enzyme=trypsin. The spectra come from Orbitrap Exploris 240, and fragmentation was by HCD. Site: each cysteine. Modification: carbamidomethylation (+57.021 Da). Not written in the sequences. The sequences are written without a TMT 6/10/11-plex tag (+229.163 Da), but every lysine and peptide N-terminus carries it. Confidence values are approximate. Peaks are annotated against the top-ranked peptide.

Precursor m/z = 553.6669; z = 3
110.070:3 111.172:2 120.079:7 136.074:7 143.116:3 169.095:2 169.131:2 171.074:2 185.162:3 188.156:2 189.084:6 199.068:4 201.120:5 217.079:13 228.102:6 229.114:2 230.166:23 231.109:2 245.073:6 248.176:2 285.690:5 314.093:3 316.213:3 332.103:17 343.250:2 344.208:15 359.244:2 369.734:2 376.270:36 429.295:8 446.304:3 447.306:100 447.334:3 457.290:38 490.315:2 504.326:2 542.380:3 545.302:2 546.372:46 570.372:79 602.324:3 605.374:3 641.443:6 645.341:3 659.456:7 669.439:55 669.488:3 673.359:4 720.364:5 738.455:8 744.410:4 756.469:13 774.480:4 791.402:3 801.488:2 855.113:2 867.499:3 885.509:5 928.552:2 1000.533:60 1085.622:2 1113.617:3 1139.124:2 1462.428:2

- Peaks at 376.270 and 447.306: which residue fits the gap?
  The gap equals 71.036 and corresponds to alanine (A), which has a residue mass of 71.037.

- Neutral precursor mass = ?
  1657.979 Da, obtained as 3 × (m/z − 1.00728).

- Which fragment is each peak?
  189.084 -> int. SE-CO, 199.068 -> int. SE-H2O, 201.120 -> int. DL-CO, 217.079 -> int. SE, 229.114 -> int. DL, 230.166 -> intact tag, 245.073 -> int. ED, 314.093 -> int. SED-H2O, 316.213 -> a1+, 332.103 -> int. SED, 344.208 -> b1+, 359.244 -> y1-NH3+, 376.270 -> y1+, 429.295 -> a2+, 447.306 -> y2+, 457.290 -> b2+, 542.380 -> a3+, 546.372 -> y3+, 570.372 -> b3+, 641.443 -> y4-H2O+, 659.456 -> y4+, 669.439 -> b4+, 738.455 -> b5-H2O+, 756.469 -> b5+, 774.480 -> y5+, 867.499 -> b6-H2O+, 885.509 -> b6+, 1000.533 -> b7+, 1085.622 -> a8+, 1113.617 -> b8+

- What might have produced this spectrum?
  NILVSEDLVAK
ID confidence: firm, 99%